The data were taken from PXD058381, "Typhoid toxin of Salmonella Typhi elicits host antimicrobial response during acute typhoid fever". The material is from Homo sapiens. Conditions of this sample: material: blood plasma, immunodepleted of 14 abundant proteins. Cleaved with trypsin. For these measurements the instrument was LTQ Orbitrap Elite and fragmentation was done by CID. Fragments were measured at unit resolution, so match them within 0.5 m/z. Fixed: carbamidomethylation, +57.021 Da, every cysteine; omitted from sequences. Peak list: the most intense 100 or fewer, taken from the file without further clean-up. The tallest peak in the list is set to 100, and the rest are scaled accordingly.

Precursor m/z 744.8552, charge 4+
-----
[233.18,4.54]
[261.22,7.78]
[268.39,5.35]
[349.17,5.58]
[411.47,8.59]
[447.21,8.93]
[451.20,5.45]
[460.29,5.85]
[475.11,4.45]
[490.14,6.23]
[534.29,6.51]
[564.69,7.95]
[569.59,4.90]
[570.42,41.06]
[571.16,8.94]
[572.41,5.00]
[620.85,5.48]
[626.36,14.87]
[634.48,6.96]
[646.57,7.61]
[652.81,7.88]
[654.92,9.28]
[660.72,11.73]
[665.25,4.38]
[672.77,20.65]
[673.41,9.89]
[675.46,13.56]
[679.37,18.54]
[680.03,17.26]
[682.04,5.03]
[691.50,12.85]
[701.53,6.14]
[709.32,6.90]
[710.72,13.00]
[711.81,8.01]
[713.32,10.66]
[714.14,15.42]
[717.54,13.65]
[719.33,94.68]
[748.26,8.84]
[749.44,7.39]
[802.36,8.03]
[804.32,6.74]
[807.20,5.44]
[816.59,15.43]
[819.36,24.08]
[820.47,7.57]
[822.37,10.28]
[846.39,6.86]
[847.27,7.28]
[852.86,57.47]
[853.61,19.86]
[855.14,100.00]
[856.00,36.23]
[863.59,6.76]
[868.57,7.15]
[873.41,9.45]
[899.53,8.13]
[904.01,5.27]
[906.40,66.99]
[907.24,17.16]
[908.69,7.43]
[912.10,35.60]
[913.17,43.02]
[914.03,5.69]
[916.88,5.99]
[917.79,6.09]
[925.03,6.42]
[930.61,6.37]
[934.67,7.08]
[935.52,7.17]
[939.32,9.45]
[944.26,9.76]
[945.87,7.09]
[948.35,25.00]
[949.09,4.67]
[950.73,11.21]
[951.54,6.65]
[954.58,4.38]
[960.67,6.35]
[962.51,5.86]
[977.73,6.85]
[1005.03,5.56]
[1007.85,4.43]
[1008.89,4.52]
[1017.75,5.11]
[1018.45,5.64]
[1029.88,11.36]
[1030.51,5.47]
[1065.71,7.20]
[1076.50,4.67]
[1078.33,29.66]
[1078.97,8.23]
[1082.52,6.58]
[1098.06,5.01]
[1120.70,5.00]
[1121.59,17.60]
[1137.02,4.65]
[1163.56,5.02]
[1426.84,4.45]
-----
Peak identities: 855.14 = y16++; 570.42 = y16+++; 912.10 = y17++ +D; 948.35 = y18++ +A; 1029.88 = y19++ +Y; 1078.33 = y20++ +P; 719.33 = y20+++; 1121.59 = y21++ +S; 748.26 = y21+++; 819.36 = y24+++ +GGV; 852.86 = y25+++ +T; 906.40 = y26+++ +C; 261.22 = b2 +FL; 822.37 = b8; 1082.52 = b10 +PY; 1078.97 = b20++; 802.36 = y8-H2O; 233.18 = a2; 944.26 = b27+++ or y27+++
Suggested sequence: FLCTGGVSPYADPN(+0.98)TCRGDSGGPLIVHK (0.65) or FLCTGGVSPYADPNTCR(+0.98)GDSGGPLIVHK (0.20)
Positional isomers that this scan does not fully resolve.
From protein: Complement factor B (CFB, P00751); Residues: 680-707; Protein's organism: Homo sapiens; Measured neutral mass: 2975.392 Da